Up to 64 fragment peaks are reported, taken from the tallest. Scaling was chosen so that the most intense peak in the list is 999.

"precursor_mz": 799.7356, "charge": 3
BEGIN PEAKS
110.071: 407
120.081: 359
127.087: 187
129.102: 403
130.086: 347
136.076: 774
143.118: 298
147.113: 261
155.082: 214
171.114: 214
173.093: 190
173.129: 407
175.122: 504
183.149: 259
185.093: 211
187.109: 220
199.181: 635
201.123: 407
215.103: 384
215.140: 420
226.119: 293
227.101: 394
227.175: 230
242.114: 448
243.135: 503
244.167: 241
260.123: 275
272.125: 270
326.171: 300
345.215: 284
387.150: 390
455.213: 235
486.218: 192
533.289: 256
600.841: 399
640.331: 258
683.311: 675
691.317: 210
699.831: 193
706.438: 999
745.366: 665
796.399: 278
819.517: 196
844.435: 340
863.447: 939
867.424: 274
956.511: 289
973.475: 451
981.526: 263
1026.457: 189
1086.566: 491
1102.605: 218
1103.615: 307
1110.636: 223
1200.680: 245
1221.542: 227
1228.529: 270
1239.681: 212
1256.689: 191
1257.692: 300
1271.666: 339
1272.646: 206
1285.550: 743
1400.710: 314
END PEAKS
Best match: GDVDVSVPEVEGKLEVPDMNIR - 99%
Elemental formula: C102H169N27O37S; Mass error: -1.8 ppm; Bonds covered: 12 of 21; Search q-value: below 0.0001; From protein: Neuroblast differentiation-associated protein AHNAK (AHNAK, Q09666); Protein positions: 2469-2490; Protein's organism: Homo sapiens; Residues whose order the peaks leave open: G1-V3, S6-V7, P8-V10, G12-K13, P17-D18, M19-I21
Explained peaks: 863.447 (y15++), 745.366 (y6+), 175.122 (y1+), 1086.566 (y9+), 973.475 (y8+), 387.150 (b4+), 844.435 (y7+), 1271.666 (y11+), 1400.710 (y12+), 326.171 (int(VPE)), 956.511 (y17++), 272.125 (b3+), 640.331 (int(PEVEGK)), 533.289 (y4+), 455.213 (int(PEVE)), 486.218 (b5+)

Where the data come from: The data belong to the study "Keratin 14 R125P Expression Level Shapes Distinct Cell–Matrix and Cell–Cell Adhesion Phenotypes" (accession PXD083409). Sample: Homo sapiens. Recorded for this sample: material: integrin adhesion complexes from keratinocytes; time: 72 h culture; extract: DTBP-crosslinked integrin adhesion complex isolation, in-gel trypsin digestion. Protein digestion was performed with trypsin. Measured on Q Exactive HF.